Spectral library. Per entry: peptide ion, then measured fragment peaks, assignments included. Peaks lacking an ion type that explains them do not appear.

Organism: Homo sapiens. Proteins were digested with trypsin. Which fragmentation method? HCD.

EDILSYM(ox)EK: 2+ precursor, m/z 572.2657
129.1022(7.3) y1-H2O,130.0860(4.0) y1-NH3,136.0755(5.4) immonium Y,147.1126(8.5) y1,199.1801(6.2) internal-IL-CO,201.1234(12.0) internal-LS,
217.0817(6.8) a2,227.0659(21.5) b2-H2O,227.1752(1.9) internal-IL,229.1183(1.7) internal-DI,245.0766(48.4) b2,251.1024(9.6) internal-SY,
258.1445(6.8) y2-H2O,276.1549(8.2) y2,277.0852(3.2) internal-M(ox)E,330.1654(3.3) a3,340.1500(12.4) b3-H2O,358.1610(12.7) b3,
359.1947(6.4) y3-CH4SO,398.1368(4.9) internal-SYM(ox),423.1902(17.8) y3,453.2327(1.9) b4-H2O,511.2248(3.8) internal-LSYM(ox),522.2549(12.9) y4-CH4SO,
527.1831(1.7) internal-SYM(ox)E,586.2534(27.2) y4,609.2875(44.6) y5-CH4SO,655.2750(4.9) y5-H2O,673.2858(100.0) y5,722.3719(32.2) y6-CH4SO,
768.3603(6.3) y6-H2O,786.3680(51.6) y6,835.4497(6.8) y7-CH4SO,899.4553(9.4) y7,1014.4754(2.0) y8
Estimated probability: 0.99

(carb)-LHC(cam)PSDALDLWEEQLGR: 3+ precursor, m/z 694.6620
129.1020(35.6) a1,159.0916(71.8) immonium W,175.1189(72.3) y1,232.1405(18.9) y2,294.1558(19.9) b2,345.2243(18.4) y3,
426.1938(18.6) a3,454.1862(40.6) b3,602.3258(26.0) y5,713.3611(15.4) y6-H2O,731.3683(100.0) y6,753.3004(26.3) b6,
824.3326(41.7) b7,917.4442(85.8) y7,919.4168(12.1) b8-H2O,1030.5287(18.4) y8,1052.4453(33.7) b9,1145.5613(19.4) y9,
1165.5232(15.5) b10
Estimated probability: 0.99